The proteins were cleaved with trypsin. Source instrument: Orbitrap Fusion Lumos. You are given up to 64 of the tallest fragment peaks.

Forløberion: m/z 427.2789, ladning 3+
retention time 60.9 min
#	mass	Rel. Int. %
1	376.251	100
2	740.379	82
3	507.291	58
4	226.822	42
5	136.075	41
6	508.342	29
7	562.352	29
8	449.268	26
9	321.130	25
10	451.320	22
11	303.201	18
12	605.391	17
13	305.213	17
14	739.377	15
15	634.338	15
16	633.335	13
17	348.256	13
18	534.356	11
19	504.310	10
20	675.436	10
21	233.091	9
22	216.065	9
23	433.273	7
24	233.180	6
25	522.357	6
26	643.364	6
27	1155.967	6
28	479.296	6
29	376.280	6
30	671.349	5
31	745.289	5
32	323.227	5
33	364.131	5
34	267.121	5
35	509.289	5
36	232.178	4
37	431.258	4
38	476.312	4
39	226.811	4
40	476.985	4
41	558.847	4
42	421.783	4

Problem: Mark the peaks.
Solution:
451.320 → y(1)+
508.342 → y(2)+
605.391 → y(3)+
303.201 → y(3)++
449.268 → b(2)+
562.352 → b(3)+
675.436 → b(4)+
431.258 → b(2)-H2O+
534.356 → a(3)+
305.213 → tag ion

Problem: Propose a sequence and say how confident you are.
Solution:
#1 [+304.2071]-GSLLPGK[+304.2071] | 85%
#2 [+304.2071]-GSILPGK[+304.2071] | 10%
Mass alone cannot separate the I and L versions.